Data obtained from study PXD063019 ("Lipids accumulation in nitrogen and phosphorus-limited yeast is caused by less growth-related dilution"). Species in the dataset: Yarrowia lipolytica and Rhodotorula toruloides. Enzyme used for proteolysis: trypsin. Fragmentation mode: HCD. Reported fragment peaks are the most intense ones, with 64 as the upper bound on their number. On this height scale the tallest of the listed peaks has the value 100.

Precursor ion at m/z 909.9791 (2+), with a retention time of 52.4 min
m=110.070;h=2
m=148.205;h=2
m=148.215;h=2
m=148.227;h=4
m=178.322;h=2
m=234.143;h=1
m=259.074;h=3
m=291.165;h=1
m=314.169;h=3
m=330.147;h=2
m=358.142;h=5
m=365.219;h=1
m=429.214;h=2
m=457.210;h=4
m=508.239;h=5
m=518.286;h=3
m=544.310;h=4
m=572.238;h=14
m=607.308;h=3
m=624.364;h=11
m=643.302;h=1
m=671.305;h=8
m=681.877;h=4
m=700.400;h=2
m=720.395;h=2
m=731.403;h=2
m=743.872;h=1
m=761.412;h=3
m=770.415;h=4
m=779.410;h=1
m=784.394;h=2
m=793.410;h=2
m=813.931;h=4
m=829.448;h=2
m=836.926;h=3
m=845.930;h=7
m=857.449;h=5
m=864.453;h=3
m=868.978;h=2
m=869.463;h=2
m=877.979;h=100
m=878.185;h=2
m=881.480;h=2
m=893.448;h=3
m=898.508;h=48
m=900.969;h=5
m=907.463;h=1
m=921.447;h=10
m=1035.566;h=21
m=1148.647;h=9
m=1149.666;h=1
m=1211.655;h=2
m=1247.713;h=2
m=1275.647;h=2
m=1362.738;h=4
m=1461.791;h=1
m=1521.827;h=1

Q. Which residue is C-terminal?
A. Lysine, symbol K.

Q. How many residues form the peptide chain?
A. The peptide has 16 residues.

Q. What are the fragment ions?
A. 234.14 (y2+ +SK), 544.31 (y5+ +PNV), 700.40 (y6+ +R), 898.51 (y8+ +PT), 1035.57 (y9+ +H), 518.29 (y9++), 1148.65 (y10+ +L), 1247.71 (y11+ +V), 624.36 (y11++), 1362.74 (y12+ +D), 681.88 (y12++), 731.40 (y13++ +V), 259.07 (b2+ +(-17.03)-QM(+15.99)), 358.14 (b3+ +V), 457.21 (b4+ +V), 572.24 (b5+ +D), 671.31 (b6+ +V), 784.39 (b7+ +L), 921.45 (b8+ +H), 1275.65 (b11+ +PTR), 743.87 (b13++ +PN), 793.41 (b14++ +V), 836.93 (b15++ +S), 881.48 (y8-NH3+), 508.24 (b5-CH4SO+), 607.31 (b6-CH4SO+), 720.40 (b7-CH4SO+), 857.45 (b8-CH4SO+), 1211.66 (b11-CH4SO+), 330.15 (a3+), 429.21 (a4+), 893.45 (a8+), 877.98 (prec-CH4SO++), 900.97 (prec-H2O++), 314.17 (internal VVD), 110.07 (H immonium)

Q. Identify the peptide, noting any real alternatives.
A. (-17.03)-QM(+15.99)VVDVLHPTRPNVSK
Reliability: confident